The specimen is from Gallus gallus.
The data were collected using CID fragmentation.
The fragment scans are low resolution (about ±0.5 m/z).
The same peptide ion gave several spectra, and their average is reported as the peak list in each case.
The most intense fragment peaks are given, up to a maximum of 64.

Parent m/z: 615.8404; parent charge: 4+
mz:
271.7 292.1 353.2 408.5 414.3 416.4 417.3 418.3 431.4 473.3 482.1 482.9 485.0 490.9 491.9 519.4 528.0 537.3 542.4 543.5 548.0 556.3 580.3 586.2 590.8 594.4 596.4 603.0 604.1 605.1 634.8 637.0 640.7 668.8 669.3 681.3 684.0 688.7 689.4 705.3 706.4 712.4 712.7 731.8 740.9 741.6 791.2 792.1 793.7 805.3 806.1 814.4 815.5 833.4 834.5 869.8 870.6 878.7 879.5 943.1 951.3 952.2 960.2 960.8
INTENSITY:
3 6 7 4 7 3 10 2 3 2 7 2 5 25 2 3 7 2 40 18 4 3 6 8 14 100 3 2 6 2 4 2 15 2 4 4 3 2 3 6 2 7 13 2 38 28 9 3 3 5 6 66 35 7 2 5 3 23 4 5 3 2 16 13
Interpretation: RGSLQYQFGSELLQLPVHLFK
Assignment confidence: 99%
Modifications: none | Monoisotopic mass: 2459.3325 Da | Source protein: Vitellogenin-1 (VTG1, P87498) | Residues: 283-303 | Taxon: Gallus gallus
Marked peaks: b4 at 414.3 | b7++ at 417.3 | b8++ at 490.9 | b5 at 542.4 | b5 M+1 at 543.5 | y16+++ at 640.7 | b12++ at 684.0 | b6 at 705.3 | b6 M+1 at 706.4 | y12++ at 712.7 | y14++ at 814.4 | b7 at 833.4 | b7 M+1 at 834.5 | y15++ at 878.7 | y16++ at 960.2